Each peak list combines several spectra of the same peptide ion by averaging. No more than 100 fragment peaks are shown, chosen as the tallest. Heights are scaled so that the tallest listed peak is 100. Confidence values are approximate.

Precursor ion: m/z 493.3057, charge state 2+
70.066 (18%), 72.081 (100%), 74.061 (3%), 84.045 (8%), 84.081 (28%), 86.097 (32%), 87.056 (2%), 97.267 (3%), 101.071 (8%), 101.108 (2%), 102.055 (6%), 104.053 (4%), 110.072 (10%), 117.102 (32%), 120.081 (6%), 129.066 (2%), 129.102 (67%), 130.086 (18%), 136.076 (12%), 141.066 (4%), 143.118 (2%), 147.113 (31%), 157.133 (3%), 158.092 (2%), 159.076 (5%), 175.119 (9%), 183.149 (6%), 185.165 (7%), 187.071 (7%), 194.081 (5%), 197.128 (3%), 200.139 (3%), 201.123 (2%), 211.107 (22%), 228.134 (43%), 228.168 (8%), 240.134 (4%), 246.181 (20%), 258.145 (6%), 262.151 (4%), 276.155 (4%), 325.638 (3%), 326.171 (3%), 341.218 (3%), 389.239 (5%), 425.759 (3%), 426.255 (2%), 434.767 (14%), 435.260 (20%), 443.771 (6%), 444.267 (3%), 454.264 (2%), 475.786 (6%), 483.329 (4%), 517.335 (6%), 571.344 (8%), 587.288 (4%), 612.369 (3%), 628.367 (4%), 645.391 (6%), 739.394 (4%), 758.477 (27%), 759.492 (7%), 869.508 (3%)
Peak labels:
y1 +K	147.11
y2 +E	276.16
y3 +L	389.24
y4 +K	517.34
y5 +Q	645.39
y6 +L	758.48
y7++ +Q	443.77
b2 +VQ	228.13
b3 +L	341.22
y1-H2O	129.10
y1-NH3	130.09
y2-H2O	258.15
y5-NH3	628.37
y7-NH3	869.51
y7-H2O++	434.77
y7-NH3++	435.26
b2-NH3	211.11
a2	200.14
internal LQKL	483.33
Imm-V	72.08
Imm-E-H2O	84.05
Imm-K-NH3	84.08
Imm-L/I	86.10
Imm-Q	101.07
Imm-K	101.11
Imm-E	102.06
y7++ iso1	444.27
y6 iso1	759.49
Likeliest peptide: VQLQKLEK
Probability: 0.99
Molecular formula: C44H80N12O13
Protein match: Tail-specific protease (prc, P23865)
Location: 375-382
Species: Escherichia coli
Stretches of unproven order: none

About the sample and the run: Species sampled: Escherichia coli. Method used for fragmentation: HCD.